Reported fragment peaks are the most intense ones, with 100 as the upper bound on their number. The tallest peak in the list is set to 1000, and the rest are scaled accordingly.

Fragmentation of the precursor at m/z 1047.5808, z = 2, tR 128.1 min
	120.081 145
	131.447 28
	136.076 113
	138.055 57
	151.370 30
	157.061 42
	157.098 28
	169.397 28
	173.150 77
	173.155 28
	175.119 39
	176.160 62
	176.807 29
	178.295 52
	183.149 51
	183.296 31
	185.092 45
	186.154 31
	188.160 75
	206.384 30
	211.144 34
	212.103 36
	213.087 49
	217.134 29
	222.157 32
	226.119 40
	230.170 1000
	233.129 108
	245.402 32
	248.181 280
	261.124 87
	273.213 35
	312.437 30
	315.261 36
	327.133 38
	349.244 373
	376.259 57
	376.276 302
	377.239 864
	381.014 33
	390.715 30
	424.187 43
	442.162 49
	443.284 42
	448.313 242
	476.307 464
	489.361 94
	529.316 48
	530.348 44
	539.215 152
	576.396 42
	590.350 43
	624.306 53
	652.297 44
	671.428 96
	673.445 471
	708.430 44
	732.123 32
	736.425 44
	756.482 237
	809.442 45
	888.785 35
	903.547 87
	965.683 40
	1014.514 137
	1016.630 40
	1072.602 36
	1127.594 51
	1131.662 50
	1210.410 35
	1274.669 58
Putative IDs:
#1 [TMT6plex]-FVPYYDLFM[Oxidation]PSLK[TMT6plex]: 0.99
Modified residues: a TMT 6/10/11-plex tag on the N-terminus, oxidation on M9 and a TMT 6/10/11-plex tag on K13
Elemental formula: C97[13C]8H154N16[15N]2O24S
Calculated monoisotopic mass: 2093.1313 Da
Mass error: +7.5 ppm
Bonds covered: 10 of 12
Measured neutral mass: 2093.147 Da
Order taken from the database: P3-Y4, Y5-D6
Peak assignments: 376.276 is y1, 489.361 is y2, 576.396 is y3, 673.445 is y4, 377.239 is b1, 476.307 is b2, 736.425 is b4, 1014.514 is b6, 1127.594 is b7, 1274.669 is b8, 756.482 is y5-CH4SO, 903.547 is y6-CH4SO, 1016.630 is y7-CH4SO, 1131.662 is y8-CH4SO, 349.244 is a1, 448.313 is a2, 708.430 is a4, 157.098 is PS-CO internal, 185.092 is PS internal, 233.129 is PY-CO internal, 261.124 is PY internal, 327.133 is YY internal, 424.187 is PYY internal, 442.162 is YYD internal, 539.215 is PYYD internal, 652.297 is PYYDL internal, 120.081 is immonium F, 136.076 is immonium Y, 230.170 is cleaved tag

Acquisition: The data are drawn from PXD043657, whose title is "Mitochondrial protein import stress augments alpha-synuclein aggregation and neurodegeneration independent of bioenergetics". Sample species: Mus musculus. Conditions of this sample: material: spinal cord, Triton X-100 insoluble fraction; extract: 0.5% Triton X-100 insoluble fraction. Proteolytic enzyme: trypsin. MS used: Orbitrap Fusion Lumos.